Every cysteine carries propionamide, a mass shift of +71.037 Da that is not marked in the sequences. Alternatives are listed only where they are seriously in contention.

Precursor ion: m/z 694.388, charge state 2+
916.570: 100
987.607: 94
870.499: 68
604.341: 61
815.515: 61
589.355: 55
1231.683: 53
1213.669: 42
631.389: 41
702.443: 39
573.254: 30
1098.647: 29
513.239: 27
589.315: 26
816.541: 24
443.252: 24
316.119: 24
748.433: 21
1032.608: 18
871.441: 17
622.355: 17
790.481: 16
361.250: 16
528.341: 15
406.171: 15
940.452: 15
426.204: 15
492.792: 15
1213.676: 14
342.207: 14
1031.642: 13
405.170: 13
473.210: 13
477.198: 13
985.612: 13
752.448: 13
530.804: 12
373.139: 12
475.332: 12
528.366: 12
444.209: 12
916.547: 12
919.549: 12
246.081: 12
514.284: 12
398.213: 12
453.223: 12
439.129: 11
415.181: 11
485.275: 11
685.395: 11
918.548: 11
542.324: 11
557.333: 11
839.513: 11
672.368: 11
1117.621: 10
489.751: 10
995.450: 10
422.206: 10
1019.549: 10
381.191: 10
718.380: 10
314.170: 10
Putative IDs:
1) GVDEATIIDILTK 99%
Modified residues: none
Molecular formula: C61H106N14O22
Intensity explained: 41%
Cleavages seen: 7 of 12
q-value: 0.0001
Order not fixed by the main ion series: G1-V2, D3-E4, D9-I10, L11-K13
Annotation:
y3: 361.250
VDEA internal: 415.181
TIID internal: 443.252
b6: 573.254
y5: 589.355
precursor-18^2: 685.395
y6: 702.443
y7: 815.515
y8: 916.570
y9: 987.607
y10-18: 1098.647
y11-18: 1213.669
y11: 1231.683

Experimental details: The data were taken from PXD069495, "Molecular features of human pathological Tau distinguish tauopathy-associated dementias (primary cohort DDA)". The sample was prepared from Homo sapiens. Conditions of this sample: material: cerebral cortex; clinical group: Alzheimer disease; extract: sarkosyl-insoluble fraction. Enzyme: trypsin. Mass spectrometer used: timsTOF Pro.